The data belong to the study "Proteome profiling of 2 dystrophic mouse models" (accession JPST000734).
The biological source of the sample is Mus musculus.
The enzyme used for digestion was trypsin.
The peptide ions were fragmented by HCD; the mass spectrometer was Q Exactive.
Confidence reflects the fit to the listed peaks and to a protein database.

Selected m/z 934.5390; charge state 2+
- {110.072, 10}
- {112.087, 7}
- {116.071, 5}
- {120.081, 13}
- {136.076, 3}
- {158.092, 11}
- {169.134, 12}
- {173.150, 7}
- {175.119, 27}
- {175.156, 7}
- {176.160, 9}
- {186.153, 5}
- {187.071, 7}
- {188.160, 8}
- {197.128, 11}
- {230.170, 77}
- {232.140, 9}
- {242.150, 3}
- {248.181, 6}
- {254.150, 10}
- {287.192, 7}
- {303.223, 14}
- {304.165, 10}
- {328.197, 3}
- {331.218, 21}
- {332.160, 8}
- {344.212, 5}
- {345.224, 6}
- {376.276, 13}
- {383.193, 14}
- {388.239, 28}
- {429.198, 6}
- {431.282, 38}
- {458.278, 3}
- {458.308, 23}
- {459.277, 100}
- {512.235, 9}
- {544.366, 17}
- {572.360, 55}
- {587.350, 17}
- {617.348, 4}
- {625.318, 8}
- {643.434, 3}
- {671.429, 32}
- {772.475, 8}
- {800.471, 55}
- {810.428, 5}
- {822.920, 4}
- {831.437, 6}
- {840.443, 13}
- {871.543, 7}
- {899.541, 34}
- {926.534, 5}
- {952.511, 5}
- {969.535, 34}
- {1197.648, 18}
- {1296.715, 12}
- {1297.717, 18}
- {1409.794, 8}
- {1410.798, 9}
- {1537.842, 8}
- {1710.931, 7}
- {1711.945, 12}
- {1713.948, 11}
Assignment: no reliable match